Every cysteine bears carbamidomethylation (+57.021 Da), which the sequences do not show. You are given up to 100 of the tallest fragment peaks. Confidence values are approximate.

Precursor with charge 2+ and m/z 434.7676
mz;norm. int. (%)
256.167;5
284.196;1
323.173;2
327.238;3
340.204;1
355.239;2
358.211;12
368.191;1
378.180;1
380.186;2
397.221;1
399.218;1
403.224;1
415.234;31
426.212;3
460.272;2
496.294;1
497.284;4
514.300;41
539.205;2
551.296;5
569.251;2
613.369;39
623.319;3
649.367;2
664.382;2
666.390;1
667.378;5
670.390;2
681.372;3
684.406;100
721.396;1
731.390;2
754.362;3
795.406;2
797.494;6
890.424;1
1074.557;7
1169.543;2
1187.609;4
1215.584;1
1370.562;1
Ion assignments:
  256.17 b3+
  284.20 internal LAV
  355.24 b4+
  358.21 y3+
  397.22 y4-H2O+
  415.23 y4+
  497.28 y5-NH3+
  514.30 y5+
  613.37 y6+
  667.38 y7-NH3+
  684.41 y7+
  797.49 y8+
Candidates: {"ALAVVGPNK": "secure"}
Calculated mass: 867.5178 Da; Intensity explained: 79%; Precursor neutral mass: 867.521 Da

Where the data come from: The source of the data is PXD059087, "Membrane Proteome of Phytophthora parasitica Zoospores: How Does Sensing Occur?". Sample source (organism): Phytophthora nicotianae. Sample conditions: material: zoospore flagella membrane fraction; time: zoospore stage; medium: V8 liquid medium, then 2% water agar for 7 days, zoospores released in water; extract: membrane-enriched (Mem-PER), SDS-PAGE gel band in-gel tryptic digest. Proteins were proteolysed with trypsin. Spectrometer: timsTOF Pro.